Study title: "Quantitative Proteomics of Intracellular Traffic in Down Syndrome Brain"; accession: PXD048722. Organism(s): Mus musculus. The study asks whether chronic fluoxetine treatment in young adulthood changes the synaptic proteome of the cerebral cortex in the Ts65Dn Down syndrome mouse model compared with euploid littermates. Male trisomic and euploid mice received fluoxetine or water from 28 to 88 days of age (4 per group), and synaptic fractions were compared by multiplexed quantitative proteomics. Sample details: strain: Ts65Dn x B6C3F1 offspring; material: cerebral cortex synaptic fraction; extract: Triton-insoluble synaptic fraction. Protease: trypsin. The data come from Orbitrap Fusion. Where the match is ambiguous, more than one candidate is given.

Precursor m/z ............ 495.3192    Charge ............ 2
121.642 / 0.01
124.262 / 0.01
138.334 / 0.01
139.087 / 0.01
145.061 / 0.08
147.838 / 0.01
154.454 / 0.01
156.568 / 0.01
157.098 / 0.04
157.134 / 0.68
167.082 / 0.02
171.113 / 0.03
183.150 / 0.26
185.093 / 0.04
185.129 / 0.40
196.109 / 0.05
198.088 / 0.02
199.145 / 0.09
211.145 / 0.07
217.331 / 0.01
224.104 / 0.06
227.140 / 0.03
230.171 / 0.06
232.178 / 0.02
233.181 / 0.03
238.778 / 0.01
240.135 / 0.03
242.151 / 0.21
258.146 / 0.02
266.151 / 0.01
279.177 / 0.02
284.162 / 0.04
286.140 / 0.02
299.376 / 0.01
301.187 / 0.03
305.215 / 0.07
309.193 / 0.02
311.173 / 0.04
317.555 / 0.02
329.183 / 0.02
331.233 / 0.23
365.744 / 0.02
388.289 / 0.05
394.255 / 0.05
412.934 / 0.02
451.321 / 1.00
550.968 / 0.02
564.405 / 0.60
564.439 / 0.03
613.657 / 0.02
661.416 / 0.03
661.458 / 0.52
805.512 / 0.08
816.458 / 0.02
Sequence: ALGSPLK(tmtpro), 95%
Mods: a TMTpro tag on K7
Calculated monoisotopic mass: 988.6242 Da
Mass error: -0.3 ppm
Intensity explained: 81%
Bonds covered: 5 of 6
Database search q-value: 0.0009
Species: Mus musculus
Precursor neutral mass: 988.624 Da
Stretches of unproven order: A1-L2
What each peak is:
internal GS: 145.061
internal SP-CO: 157.098
a2: 157.134
internal SP-H2O: 167.082
internal LG: 171.113
internal PL-CO: 183.150
internal SP: 185.093
b2: 185.129
internal PL: 211.145
internal LGS-H2O: 240.135
b3: 242.151
internal LGS: 258.146
a4: 301.187
tag ion: 305.215
b4-H2O: 311.173
b4: 329.183
y4-H2O++: 365.744
y5-H2O++: 394.255
y1: 451.321
y2: 564.405
y3: 661.458
y5: 805.512